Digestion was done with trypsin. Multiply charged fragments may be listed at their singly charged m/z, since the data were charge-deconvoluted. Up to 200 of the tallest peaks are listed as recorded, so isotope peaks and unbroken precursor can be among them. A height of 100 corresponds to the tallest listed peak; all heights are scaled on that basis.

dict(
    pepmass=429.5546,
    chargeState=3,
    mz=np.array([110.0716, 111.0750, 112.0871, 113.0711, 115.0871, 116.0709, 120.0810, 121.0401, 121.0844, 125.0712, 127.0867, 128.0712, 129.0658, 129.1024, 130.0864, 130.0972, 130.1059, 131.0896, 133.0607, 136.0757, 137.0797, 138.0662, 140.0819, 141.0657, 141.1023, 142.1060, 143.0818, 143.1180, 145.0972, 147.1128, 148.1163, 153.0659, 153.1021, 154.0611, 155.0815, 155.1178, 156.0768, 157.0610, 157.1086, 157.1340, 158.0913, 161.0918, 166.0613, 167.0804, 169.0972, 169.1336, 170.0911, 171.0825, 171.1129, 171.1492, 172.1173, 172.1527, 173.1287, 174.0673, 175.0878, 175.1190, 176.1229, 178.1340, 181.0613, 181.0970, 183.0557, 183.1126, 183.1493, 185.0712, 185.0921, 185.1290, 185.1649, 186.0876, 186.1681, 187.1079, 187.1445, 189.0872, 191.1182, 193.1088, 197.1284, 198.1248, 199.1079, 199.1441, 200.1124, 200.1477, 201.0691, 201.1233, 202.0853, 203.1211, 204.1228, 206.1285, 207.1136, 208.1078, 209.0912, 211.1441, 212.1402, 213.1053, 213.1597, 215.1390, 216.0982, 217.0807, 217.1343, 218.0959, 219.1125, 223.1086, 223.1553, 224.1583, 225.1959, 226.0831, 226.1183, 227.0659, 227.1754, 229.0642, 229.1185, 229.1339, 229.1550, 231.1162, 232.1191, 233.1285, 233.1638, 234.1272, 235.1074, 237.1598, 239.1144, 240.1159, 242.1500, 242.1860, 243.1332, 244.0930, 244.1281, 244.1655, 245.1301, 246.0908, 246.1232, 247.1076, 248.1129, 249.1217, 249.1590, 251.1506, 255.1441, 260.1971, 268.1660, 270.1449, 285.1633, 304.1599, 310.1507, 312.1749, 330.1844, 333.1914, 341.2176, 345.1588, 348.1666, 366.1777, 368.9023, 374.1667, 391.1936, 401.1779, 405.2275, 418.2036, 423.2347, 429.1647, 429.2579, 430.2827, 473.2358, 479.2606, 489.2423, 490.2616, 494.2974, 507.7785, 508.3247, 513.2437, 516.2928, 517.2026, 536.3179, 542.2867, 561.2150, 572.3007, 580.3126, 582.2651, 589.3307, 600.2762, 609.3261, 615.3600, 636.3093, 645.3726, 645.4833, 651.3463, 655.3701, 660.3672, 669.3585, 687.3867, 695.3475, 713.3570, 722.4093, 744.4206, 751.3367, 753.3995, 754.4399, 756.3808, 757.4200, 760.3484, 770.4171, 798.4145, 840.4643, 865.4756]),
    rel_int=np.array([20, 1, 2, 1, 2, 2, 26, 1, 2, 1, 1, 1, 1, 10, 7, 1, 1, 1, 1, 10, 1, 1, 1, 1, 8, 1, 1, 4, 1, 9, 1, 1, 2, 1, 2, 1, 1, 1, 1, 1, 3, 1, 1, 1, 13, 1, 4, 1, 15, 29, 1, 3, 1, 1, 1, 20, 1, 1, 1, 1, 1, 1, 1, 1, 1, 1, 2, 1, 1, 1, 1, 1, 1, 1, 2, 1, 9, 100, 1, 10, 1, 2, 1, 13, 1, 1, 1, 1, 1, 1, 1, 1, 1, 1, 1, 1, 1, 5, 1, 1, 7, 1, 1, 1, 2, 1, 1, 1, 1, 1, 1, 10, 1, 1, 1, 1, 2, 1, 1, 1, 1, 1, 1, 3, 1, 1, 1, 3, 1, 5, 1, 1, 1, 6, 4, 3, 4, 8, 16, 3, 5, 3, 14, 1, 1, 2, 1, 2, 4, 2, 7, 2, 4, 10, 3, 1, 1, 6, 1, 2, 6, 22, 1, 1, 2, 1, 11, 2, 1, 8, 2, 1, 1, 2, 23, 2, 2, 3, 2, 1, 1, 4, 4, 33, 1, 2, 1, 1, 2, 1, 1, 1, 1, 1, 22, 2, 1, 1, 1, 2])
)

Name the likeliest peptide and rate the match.
ATHLLDFANER - almost certain

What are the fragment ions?
175.1190	y(1) +R
304.1599	y(2) +E
418.2036	y(3) +N
489.2423	y(4) +A
636.3093	y(5) +F
751.3367	y(6) +D
310.1507	b(3) +ATH
423.2347	b(4) +L
536.3179	b(5) +L
651.3463	b(6) +D
798.4145	b(7) +F
157.1086	y(1)-H2O
158.0913	y(1)-NH3
401.1779	y(3)-NH3
155.0815	b(2)-H2O
405.2275	b(4)-H2O
145.0972	a(2)
508.3247	a(5)
770.4171	a(7)
110.0716	immonium H
112.0871	immonium R-NH3
120.0810	immonium F
111.0750	immonium H isotope
121.0844	immonium F isotope
176.1229	y(1) isotope